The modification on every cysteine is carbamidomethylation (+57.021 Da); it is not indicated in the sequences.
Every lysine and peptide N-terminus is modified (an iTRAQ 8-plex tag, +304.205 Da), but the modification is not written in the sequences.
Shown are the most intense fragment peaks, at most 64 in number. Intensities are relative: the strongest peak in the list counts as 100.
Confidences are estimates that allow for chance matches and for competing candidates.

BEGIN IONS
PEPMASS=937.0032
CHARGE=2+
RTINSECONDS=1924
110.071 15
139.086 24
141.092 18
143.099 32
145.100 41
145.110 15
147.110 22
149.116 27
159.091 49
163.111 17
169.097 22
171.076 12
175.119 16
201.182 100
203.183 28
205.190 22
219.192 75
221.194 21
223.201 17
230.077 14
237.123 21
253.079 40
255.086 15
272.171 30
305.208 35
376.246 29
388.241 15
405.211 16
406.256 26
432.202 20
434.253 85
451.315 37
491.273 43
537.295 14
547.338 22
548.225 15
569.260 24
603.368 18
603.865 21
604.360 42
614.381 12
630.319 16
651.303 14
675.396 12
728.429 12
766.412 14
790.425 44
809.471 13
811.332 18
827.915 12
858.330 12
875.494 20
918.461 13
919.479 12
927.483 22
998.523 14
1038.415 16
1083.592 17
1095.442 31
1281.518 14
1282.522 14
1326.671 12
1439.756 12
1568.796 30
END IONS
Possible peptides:
* ELGADHAFNYK (0.95)
PTMs: only the fixed ones
Molecular formula: C71[13C]14H129N21[15N]2O24
Calculated mass: 1871.9991 Da
Precursor mass error: -3.9 ppm
Intensity explained: 27%
Backbone bonds with an ion: 10 of 10
Measured neutral mass: 1871.992 Da
Order not fixed by the main ion series: none
Peak identities:
- imm(H), 110.071
- a1, 406.256
- b1, 434.253
- y1, 451.315
- b2, 547.338
- b3, 604.360
- y2, 614.381
- b9 2+, 630.319
- b4, 675.396
- y3, 728.429
- b5, 790.425
- y4, 875.494
- b6, 927.483
- b7, 998.523
- y6, 1083.592
- y9, 1326.671
- y10, 1439.756

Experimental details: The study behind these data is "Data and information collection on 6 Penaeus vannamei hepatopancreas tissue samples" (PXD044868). The sample was sourced from Penaeus vannamei. Conditions of this sample: material: hepatopancreas; treatment: white spot syndrome virus infection; time: 12 h post infection. The digestion used trypsin. The peptides were measured on Q Exactive HF.